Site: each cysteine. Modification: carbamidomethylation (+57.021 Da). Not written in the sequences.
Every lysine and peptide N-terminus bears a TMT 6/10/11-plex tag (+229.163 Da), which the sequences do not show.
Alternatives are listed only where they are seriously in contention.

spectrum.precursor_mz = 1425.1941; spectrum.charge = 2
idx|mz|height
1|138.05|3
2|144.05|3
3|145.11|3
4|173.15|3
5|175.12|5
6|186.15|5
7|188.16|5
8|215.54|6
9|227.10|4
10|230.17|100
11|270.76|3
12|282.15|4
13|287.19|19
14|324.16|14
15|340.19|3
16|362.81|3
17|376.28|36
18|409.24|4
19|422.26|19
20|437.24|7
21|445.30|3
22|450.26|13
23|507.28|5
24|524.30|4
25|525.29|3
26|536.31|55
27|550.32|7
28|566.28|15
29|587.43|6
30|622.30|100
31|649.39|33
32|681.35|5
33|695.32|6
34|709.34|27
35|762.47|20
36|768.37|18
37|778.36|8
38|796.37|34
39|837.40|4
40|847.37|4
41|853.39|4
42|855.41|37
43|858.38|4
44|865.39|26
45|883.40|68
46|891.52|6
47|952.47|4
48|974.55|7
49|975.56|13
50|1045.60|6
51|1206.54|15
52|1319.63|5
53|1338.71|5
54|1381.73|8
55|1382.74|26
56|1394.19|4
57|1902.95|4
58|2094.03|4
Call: GYGDSSSPPEIEEYAM(ox)ELLCK [99%]
Modifications: oxidation on M16 | Matched intensity: 82% | Backbone bonds with an ion: 14 of 20 | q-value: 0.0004 | Species: Mus musculus
Interpreted peaks: 227.10 = PE internal | 230.17 = tag ion | 282.15 = SPP internal | 287.19 = b(1) | 324.16 = PPE internal | 340.19 = PEI internal | 376.28 = y(1) | 422.26 = a(2) | 437.24 = PPEI internal | 450.26 = b(2) | 507.28 = b(3) | 536.31 = y(2) | 566.28 = PPEIE internal | 622.30 = b(4) | 649.39 = y(3) | 681.35 = a(5) | 695.32 = PPEIEE internal | 709.34 = b(5) | 762.47 = y(4) | 768.37 = a(6) | 778.36 = b(6)-H2O | 796.37 = b(6) | 855.41 = a(7) | 865.39 = b(7)-H2O | 883.40 = b(7) | 891.52 = y(5) | 974.55 = y(6)-CH4SO | 1045.60 = y(7)-CH4SO | 1206.54 = b(10) | 1319.63 = b(11)

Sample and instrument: The material is from Mus musculus. The digestion used trypsin. Instrument for these spectra: Q Exactive HF.